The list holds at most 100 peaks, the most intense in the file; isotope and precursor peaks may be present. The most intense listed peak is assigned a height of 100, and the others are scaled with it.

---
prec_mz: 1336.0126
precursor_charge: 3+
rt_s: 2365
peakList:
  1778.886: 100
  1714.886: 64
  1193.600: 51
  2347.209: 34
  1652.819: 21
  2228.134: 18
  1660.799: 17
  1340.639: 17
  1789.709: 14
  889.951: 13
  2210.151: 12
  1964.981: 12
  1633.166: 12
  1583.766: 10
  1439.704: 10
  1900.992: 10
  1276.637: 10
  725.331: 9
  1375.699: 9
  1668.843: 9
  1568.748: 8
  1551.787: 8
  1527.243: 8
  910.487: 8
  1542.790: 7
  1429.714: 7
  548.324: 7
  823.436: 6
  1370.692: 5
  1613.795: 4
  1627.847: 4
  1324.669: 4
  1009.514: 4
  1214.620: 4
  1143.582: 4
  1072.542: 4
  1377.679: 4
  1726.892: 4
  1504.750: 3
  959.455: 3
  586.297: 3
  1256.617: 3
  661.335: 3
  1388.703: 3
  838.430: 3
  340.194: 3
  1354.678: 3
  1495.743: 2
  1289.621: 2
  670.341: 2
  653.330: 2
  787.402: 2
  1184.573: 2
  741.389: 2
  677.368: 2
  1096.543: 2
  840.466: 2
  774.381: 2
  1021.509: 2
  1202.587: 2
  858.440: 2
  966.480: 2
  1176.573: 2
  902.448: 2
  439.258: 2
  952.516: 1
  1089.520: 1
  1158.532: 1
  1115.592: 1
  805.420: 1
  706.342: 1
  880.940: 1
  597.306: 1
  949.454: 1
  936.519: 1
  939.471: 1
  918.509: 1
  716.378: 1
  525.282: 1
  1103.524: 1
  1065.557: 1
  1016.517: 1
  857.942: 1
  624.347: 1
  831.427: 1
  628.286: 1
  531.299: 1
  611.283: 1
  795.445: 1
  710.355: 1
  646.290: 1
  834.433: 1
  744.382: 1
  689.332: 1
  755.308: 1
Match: LNTVNQAVITEDGSGKVESVSVPLEVM[Oxidation]PSGQFEPLYR - near certain
Modified residues: oxidation on M27
Intensity explained: 67%
Observed mass: 4005.016 Da
Residues the ladder does not order: L1-Q6, T10-D12, G13-K16, E18-V20, P23-L24, G30-F32, P34-R37
Interpreted peaks: 439.258 is internal VPLE, 531.299 is y4-NH3, 548.324 is y4, 597.306 is y10++, 653.330 is b6-NH3, 670.341 is b6, 677.368 is y5, 741.389 is b7, 805.420 is b16-H2O++, 823.436 is b8-NH3, 840.466 is b8, 857.942 is y15-CH4SO++, 880.940 is y15-H2O++, 889.951 is y15++, 936.519 is b9-NH3, 939.471 is y16++, 1009.514 is y8, 1021.509 is b20++, 1096.543 is y9, 1176.573 is y10-NH3, 1193.600 is y10, 1276.637 is y11-CH4SO, 1324.669 is b26-H2O++, 1340.639 is y11, 1354.678 is y25++, 1375.699 is y12-CH4SO, 1439.704 is y12, 1504.750 is y13-CH4SO, 1527.243 is y28++, 1551.787 is y29-CH4SO++, 1568.748 is y13, 1583.766 is y29++, 1627.847 is b16, 1668.843 is y31++, 1714.886 is y15-CH4SO, 1726.892 is b17, 1778.886 is y15, 1900.992 is y17-CH4SO, 1964.981 is y17, 2210.151 is b22-H2O, 2228.134 is b22

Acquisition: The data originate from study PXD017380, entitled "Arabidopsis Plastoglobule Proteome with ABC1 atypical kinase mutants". Taxonomy: Arabidopsis thaliana. The sample: strain: Col-0; time: 2.5 weeks growth; medium: soil, 16 hour photoperiod. Digestion of the proteins employed trypsin. Data acquired on Q Exactive.